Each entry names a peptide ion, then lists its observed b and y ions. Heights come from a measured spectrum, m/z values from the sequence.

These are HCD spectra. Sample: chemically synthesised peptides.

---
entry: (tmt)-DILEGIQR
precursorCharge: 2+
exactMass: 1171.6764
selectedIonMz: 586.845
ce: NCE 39
m_z: [175.1190,303.1775,345.1971,416.2616,458.2812,473.2831,571.3653,602.3256,700.4079,715.4097,757.4293,828.4938,870.5134,998.5720]
relInt: [869,70,819,20,500,669,460,140,440,190,999,549,290,120]
annotation: ["y1","y2","b1","y3","b2","y4","b3","y5","b4","y6","b5","y7","b6","b7"]

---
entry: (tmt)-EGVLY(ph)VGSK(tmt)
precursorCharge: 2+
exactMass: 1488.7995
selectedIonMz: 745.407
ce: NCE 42
m_z: [359.2128,376.2757,416.2343,463.3078,515.3027,520.3292,619.3976,628.3867,862.4273,871.4164,970.4848,975.5114,1027.5062,1074.5798,1131.6012]
relInt: [649,460,839,270,999,819,410,659,110,330,80,90,30,20,60]
annotation: ["b1","y1","b2","y2","b3","y3","y4","b4","y5","b5","b6","y6","b7","y7","y8"]

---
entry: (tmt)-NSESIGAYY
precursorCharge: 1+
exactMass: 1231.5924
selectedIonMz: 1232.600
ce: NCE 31
m_z: [344.2131,345.1445,431.2452,560.2878,647.3198,760.4039,817.4253,888.4624,1051.5258]
relInt: [230,20,160,589,999,519,839,839,350]
annotation: ["b1","y2","b2","b3","b4","b5","b6","b7","b8"]

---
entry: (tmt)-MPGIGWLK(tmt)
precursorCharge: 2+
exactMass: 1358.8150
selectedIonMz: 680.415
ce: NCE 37
m_z: [361.2107,376.2757,458.2635,489.3598,500.3131,515.2849,628.3690,675.4391,685.3904,732.4606,871.4698,902.5661,984.5538,999.6189]
relInt: [869,390,30,280,120,100,100,130,80,370,90,110,60,999]
annotation: ["b1","y1","b2","y2","y7^2+","b3","b4","y3","b5","y4","b6","y6","b7","y7"]

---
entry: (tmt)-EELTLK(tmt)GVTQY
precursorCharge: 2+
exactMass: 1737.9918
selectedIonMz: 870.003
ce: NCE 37
m_z: [182.0812,310.1397,359.2128,411.1874,488.2554,586.8682,601.3395,615.3789,664.9131,702.3871,715.4370,779.4662,815.4712,924.5352,1037.6193,1138.6670,1172.7291,1229.7506,1251.7510,1328.8190,1380.7936,1429.8667]
relInt: [20,30,460,30,839,609,490,999,809,739,539,509,440,370,150,180,160,120,120,50,100,20]
annotation: ["y1","y2","b1","y3","b2","b6^2+","b3","b7^2+","b8^2+","b4","b9^2+","b10^2+","b5","y6","y7","y8","b6","b7","y9","b8","y10","b9"]

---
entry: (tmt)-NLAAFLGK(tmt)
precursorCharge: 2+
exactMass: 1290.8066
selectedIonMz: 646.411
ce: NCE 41
m_z: [344.2131,376.2757,433.2972,457.2972,528.3343,546.3813,599.3714,693.4497,746.4398,764.4868,835.5239,859.5239,916.5453,948.6080]
relInt: [999,230,579,579,699,350,649,290,400,280,220,120,40,100]
annotation: ["b1","y1","y2","b2","b3","y3","b4","y4","b5","y5","y6","b6","b7","y7"]